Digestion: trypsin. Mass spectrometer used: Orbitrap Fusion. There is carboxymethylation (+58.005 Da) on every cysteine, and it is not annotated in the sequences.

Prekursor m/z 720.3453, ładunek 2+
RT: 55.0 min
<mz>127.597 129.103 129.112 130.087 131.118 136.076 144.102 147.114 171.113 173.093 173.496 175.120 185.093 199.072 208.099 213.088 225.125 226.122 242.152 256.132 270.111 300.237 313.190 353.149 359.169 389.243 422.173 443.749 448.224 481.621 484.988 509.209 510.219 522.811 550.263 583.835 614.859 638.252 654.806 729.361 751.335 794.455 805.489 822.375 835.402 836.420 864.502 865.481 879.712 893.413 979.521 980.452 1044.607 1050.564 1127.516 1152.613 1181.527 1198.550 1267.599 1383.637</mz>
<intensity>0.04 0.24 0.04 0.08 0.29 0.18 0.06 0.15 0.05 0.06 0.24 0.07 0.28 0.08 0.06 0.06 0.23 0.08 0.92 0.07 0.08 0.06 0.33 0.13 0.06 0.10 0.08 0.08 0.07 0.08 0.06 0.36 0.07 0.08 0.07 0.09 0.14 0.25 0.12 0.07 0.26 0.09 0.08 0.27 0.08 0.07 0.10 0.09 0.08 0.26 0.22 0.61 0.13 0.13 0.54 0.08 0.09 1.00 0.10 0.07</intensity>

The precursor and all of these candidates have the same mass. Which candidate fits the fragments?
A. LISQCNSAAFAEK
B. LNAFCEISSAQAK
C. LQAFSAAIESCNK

LQAFSAAIESCNK, candidate C.

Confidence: firm, 99%
Peak annotations:
- y1-18, 129.10
- y1-17, 130.09
- y1, 147.11
- b2-17, 225.13
- b2, 242.15
- b3, 313.19
- y3, 422.17
- y4, 509.21
- y5, 638.25
- y12-18^2, 654.81
- y6, 751.34
- y7, 822.38
- y8, 893.41
- y9, 980.45
- y10, 1127.52
- y11-17, 1181.53
- y11, 1198.55